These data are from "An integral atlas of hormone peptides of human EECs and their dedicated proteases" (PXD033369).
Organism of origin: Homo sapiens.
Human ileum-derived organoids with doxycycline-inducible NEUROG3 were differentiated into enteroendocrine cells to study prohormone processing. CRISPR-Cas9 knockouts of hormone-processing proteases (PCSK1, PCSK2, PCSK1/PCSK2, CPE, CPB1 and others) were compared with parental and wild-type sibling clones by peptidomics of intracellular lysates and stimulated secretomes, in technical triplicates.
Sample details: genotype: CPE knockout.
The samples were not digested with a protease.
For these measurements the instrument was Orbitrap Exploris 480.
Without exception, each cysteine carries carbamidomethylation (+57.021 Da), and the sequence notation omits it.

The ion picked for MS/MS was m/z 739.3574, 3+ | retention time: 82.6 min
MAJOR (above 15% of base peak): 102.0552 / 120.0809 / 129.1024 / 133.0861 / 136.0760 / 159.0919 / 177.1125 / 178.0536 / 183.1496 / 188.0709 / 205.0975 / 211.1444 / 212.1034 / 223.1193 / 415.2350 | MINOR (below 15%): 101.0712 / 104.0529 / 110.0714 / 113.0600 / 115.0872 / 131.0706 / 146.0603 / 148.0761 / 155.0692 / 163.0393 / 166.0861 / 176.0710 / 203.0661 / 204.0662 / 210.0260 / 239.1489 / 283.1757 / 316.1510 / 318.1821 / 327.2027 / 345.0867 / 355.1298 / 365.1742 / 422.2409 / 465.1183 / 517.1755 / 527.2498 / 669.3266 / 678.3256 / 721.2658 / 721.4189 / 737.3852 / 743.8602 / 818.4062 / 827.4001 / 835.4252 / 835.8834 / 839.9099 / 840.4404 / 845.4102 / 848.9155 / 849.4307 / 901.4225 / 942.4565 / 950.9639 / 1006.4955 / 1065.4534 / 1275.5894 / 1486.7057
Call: SDIPNPIGSENSEKTTMPLW (90%)
Chemical formula: C96H150N24O34S; Calculated monoisotopic mass: 2215.0467 Da; Precursor error: +1.7 ppm; Backbone bonds with an ion: 7 of 19; Protein match: Alpha-S1-casein (CSN1S1, P02662); Location: 195-214; Taxon: Bos taurus
Labelled peaks: 205.0975 -> y1, 415.2350 -> y3, 159.0919 -> immonium W, 102.0552 -> immonium E, 950.9639 -> y17++, 845.4102 -> y15++, 422.2409 -> internal IPNP, 827.4001 -> b16-NH3++, 104.0529 -> immonium M, 901.4225 -> b17++, 737.3852 -> b7, 203.0661 -> b2, 318.1821 -> y2, 316.1510 -> b3, 942.4565 -> y17-NH3++, 1006.4955 -> b19++, 527.2498 -> b5